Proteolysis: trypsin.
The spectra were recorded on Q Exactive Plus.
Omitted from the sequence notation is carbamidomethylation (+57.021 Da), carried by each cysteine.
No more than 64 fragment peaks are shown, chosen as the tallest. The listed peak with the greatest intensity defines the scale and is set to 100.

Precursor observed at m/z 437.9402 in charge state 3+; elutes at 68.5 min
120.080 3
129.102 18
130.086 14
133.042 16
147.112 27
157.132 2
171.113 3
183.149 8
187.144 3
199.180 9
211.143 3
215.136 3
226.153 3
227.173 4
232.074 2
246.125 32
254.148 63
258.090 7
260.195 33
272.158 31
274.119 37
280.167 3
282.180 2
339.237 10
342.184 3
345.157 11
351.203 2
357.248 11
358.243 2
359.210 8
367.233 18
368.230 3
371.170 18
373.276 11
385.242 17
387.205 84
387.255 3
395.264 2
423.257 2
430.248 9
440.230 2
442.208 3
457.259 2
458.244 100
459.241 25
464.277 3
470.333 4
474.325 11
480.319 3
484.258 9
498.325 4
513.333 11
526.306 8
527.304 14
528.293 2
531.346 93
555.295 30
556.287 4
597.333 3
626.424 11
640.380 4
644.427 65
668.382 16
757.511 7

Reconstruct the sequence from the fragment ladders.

Precursor m/z 437.9402 at 3+ works out to 1310.799 Da neutral mass.

y series read C-terminus first; origin at water plus a proton (19.018):
y1 147.112: +128.094 = K
y2 260.195: +113.083 = L/I
y3 373.276: +113.081 = L/I
y4 474.325: +101.049 = T
y5 531.346: +57.021 = G
y6 644.427: +113.081 = L/I
y7 757.511: +113.084 = L/I
Delta (MH+ - last y): 554.30 = an unassigned stretch

From the N-terminus, the b series, with one proton (1.007) as its origin:
b2 274.119: +273.112 = a mass that would fit C(+57.02) + L/I, or S + W
b3 387.205: +113.086 = L/I
b4 458.244: +71.039 = A
b5 555.295: +97.051 = P
b6 668.382: +113.087 = L/I

Result: [gap 273.112]LAPLLGTLLK, incomplete where a mass is shown. Mass does not tell L from I, so L stands for either.

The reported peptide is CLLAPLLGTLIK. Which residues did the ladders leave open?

273.112 = C[Carbamidomethyl]L (calculated 273.115)
Whole peptide: calculated 1310.800 Da, measured 1310.799.

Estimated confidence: 99%
Fragment ions: 147.11 is y1, 260.20 is y2, 373.28 is y3, 187.14 is y3++, 474.33 is y4, 531.35 is y5, 644.43 is y6, 757.51 is y7, 274.12 is b2, 387.21 is b3, 458.24 is b4, 555.30 is b5, 668.38 is b6, 129.10 is y1-H2O, 130.09 is y1-NH3, 513.33 is y5-H2O, 626.42 is y6-H2O, 440.23 is b4-H2O, 133.04 is a1, 246.13 is a2, 359.21 is a3, 430.25 is a4, 640.38 is a6, 171.11 is int(LG), 183.15 is int(PL-CO), 199.18 is int(LL-CO), 211.14 is int(PL), 215.14 is int(TL), 227.17 is int(LL), 254.15 is int(LGT-H2O), 272.16 is int(LGT), 282.18 is int(LAP), 385.24 is int(LLGT), 395.26 is int(LLAP)